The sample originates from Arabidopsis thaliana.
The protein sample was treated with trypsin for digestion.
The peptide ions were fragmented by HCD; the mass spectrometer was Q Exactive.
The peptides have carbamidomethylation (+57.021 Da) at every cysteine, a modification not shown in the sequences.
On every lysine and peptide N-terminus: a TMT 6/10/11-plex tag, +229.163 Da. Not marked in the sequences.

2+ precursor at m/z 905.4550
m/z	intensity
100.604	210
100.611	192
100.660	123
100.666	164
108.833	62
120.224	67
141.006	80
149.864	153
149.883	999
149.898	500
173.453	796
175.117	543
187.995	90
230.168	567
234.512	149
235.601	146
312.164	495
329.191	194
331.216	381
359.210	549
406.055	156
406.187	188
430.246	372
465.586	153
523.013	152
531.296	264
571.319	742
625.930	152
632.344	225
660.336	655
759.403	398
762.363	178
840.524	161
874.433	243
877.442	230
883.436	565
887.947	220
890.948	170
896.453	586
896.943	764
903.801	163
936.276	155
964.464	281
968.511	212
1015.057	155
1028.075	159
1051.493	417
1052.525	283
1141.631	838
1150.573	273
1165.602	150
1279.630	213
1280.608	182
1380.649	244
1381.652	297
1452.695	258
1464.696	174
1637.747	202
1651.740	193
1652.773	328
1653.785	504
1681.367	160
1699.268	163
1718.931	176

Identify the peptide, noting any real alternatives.
EATEVSSSSSVSTPGR - 0.99

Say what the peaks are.
y1 (175.117), intact tag (230.168), y3-NH3 (312.164), y3 (329.191), a1 (331.216), b1 (359.210), b2 (430.246), b3 (531.296), a4 (632.344), b4 (660.336), b5 (759.403), y9 (877.442), precursor-H2O²⁺ (896.453), precursor-NH3²⁺ (896.943), y10 (964.464), y11 (1051.493), y12 (1150.573), b12 (1380.649), b12 isotope (1381.652)